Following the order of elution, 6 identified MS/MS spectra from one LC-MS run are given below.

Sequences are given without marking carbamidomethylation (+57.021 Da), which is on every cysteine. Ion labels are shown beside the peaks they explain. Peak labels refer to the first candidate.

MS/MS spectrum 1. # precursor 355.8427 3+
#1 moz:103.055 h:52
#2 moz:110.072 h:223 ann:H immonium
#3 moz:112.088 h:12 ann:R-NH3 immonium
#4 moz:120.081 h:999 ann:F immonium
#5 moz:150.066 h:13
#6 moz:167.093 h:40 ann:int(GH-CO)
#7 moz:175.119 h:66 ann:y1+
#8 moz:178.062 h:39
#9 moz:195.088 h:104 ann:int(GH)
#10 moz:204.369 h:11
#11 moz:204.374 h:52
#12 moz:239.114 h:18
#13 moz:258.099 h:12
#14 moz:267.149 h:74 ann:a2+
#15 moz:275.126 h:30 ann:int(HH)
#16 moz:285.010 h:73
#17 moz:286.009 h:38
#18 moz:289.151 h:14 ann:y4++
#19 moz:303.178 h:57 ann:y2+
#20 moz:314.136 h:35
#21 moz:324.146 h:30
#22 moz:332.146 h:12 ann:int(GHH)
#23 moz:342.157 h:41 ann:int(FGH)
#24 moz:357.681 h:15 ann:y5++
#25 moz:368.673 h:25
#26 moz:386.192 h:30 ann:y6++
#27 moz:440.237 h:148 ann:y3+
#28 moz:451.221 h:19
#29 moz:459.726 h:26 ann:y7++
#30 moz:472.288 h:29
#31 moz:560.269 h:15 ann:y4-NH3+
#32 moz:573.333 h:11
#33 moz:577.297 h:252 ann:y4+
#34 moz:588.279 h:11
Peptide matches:
1. FFGHHHQR | 0.99

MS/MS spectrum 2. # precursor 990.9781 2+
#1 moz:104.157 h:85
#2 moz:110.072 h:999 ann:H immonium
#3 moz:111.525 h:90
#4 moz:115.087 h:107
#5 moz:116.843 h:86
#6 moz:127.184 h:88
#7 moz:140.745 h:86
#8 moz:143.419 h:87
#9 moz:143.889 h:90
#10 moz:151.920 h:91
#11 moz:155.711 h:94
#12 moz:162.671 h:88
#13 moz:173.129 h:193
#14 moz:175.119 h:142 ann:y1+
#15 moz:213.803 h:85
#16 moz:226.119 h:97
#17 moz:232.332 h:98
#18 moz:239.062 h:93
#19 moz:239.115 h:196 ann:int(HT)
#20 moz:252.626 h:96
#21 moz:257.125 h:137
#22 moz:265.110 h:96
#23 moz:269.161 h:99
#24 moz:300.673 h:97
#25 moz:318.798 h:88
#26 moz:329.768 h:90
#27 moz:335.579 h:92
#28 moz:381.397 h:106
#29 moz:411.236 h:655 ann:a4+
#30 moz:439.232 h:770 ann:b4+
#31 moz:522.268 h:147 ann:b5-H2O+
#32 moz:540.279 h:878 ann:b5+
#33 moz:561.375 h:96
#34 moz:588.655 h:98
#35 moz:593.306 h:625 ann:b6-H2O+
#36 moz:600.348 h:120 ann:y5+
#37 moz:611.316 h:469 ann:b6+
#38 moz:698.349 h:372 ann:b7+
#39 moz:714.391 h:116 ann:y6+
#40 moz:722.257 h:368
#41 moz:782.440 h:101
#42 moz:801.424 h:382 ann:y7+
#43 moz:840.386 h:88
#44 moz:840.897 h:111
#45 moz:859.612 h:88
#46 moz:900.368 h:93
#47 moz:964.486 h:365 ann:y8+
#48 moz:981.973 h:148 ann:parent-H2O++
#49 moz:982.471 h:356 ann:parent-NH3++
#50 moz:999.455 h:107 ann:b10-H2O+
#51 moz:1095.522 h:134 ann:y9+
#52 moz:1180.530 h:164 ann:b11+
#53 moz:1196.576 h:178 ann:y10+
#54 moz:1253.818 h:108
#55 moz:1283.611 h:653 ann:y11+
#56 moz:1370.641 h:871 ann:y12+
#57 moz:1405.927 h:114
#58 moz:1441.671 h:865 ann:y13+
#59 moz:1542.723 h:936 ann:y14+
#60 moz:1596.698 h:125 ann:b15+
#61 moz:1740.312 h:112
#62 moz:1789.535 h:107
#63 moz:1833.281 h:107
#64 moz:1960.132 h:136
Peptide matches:
1. TSLHTASSTMYSNTNPLR | 0.99

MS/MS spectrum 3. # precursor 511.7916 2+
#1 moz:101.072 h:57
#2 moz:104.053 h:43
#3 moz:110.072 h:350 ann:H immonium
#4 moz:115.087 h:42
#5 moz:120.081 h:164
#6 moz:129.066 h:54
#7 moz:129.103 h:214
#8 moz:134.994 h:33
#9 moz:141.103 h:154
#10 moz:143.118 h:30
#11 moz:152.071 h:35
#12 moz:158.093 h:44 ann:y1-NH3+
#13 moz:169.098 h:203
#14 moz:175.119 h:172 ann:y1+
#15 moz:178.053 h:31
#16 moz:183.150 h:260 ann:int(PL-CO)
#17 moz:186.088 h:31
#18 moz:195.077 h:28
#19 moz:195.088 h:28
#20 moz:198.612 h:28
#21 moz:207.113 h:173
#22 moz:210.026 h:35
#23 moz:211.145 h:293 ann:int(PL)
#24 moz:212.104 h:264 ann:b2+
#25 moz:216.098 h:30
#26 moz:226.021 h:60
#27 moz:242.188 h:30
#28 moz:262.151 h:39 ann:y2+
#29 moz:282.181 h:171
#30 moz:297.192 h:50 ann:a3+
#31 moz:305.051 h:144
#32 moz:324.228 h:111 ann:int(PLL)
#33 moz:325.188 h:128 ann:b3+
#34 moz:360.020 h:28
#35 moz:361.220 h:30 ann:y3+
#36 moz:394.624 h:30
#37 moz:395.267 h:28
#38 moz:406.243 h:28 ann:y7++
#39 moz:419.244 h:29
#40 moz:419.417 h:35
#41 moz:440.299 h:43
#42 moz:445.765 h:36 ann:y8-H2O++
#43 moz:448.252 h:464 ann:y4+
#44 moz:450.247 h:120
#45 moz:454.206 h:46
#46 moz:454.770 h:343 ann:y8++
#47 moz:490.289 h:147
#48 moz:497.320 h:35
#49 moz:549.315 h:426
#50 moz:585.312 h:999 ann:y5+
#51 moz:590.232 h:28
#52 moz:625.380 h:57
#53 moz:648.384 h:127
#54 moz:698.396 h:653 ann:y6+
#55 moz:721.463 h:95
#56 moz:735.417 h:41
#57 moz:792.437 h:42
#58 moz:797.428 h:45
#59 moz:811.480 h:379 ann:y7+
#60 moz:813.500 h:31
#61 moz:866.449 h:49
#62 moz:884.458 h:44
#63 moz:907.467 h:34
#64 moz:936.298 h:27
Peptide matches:
1. [Carbamyl]-APLLHSVSR | 0.99

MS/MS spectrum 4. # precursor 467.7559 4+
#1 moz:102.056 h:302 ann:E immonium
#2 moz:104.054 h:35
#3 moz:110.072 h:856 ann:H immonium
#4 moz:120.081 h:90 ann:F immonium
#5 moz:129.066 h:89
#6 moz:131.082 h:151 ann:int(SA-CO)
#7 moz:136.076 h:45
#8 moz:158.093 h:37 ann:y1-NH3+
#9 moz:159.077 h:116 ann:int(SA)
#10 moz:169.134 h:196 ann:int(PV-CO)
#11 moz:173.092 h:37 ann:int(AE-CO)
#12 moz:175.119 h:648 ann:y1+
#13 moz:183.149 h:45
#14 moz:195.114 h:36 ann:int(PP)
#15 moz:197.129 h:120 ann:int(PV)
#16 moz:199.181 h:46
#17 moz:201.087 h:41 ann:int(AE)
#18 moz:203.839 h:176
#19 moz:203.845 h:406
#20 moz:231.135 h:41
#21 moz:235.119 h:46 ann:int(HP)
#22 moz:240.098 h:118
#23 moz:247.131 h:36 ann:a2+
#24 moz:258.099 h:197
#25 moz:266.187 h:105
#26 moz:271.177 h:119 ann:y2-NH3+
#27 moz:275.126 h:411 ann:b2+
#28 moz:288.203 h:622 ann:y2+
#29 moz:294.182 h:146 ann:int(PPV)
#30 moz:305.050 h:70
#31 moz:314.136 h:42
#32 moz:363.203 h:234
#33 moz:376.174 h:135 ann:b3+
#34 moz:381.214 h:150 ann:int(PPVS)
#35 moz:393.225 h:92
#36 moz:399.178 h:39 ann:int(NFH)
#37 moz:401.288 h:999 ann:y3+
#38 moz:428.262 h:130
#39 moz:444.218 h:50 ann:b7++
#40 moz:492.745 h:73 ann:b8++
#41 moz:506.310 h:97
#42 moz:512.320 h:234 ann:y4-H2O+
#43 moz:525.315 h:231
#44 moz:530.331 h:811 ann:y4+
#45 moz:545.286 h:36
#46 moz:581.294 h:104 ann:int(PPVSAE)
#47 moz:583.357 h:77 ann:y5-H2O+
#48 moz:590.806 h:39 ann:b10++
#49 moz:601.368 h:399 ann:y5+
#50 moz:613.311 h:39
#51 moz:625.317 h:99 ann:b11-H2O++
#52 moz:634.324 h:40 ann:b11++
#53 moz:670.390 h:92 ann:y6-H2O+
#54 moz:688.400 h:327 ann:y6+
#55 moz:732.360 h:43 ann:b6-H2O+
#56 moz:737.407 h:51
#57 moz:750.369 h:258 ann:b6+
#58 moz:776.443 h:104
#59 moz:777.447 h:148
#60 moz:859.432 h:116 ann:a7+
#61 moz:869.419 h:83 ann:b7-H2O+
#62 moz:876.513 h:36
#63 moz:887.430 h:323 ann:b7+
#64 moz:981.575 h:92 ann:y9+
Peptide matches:
1. HHTINFHPPVSAEIIR | 0.99

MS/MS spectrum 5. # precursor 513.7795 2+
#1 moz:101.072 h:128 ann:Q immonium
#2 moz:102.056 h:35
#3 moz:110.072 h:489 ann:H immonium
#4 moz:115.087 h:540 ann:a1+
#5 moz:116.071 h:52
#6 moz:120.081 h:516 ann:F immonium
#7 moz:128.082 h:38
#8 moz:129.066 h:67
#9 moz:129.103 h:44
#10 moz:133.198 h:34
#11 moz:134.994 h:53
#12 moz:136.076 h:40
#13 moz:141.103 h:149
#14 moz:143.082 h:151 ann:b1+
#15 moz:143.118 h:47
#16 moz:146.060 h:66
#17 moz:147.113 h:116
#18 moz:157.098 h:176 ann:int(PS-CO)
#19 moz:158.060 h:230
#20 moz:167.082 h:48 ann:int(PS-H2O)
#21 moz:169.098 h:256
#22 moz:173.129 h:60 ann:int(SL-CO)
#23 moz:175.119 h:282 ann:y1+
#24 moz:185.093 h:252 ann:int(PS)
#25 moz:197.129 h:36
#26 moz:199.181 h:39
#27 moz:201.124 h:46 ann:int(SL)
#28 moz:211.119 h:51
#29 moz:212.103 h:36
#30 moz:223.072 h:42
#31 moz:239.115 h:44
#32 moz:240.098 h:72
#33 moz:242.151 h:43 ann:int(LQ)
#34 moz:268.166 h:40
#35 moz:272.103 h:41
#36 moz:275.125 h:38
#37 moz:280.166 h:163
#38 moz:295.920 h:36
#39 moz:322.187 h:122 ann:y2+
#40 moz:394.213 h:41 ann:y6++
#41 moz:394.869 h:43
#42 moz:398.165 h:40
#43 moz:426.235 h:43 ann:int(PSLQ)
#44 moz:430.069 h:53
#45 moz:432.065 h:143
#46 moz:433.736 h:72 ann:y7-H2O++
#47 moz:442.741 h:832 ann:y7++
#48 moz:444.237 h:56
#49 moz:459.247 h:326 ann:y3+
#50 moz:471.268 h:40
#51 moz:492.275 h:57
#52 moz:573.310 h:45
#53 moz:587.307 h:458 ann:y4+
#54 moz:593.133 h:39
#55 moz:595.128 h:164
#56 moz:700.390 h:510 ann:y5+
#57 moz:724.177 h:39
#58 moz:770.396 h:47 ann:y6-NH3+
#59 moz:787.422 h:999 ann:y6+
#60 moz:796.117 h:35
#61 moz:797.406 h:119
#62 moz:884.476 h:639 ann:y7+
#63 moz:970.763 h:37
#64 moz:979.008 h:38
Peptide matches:
1. [Carbamyl]-VPSLQHFR | 0.99

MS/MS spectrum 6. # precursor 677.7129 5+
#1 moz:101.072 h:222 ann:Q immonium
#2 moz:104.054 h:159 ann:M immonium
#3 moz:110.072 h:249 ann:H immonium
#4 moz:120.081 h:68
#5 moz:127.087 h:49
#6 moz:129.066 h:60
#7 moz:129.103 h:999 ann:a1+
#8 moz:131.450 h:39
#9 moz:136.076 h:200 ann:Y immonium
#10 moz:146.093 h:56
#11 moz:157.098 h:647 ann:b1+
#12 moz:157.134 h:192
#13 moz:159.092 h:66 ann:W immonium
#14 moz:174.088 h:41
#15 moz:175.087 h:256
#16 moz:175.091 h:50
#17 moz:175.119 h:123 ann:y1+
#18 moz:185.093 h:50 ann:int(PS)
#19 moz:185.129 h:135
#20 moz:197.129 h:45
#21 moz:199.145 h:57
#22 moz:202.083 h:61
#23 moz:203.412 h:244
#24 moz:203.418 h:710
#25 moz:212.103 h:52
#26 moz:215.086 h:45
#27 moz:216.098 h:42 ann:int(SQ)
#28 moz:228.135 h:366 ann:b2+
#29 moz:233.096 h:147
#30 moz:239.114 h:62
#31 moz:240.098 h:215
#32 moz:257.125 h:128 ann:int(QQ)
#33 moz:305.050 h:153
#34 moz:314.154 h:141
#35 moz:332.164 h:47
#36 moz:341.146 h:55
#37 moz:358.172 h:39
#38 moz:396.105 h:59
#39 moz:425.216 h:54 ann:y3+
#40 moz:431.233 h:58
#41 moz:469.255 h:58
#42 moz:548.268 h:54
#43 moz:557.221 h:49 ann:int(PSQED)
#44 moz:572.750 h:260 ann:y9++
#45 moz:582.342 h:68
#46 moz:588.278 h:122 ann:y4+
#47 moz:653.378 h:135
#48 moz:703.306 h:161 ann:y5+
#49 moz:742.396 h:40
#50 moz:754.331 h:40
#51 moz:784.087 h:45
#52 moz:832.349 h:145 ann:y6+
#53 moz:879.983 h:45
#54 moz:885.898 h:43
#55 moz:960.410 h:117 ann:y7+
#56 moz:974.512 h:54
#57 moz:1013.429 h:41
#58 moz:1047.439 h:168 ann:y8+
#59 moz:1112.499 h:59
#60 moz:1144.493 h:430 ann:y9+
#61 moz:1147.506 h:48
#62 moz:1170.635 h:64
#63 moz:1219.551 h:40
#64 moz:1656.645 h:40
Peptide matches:
1. [Carbamyl]-LAMEQQWLHGHPHMHGGHLPSQEDYYSR | 0.90

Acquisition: Sampled organism(s): Homo sapiens. The sample: strain: U2OS; material: cells; method: Q Exactive HF; fraction: F3. Digestion was done with trypsin. Ion dissociation was performed by HCD.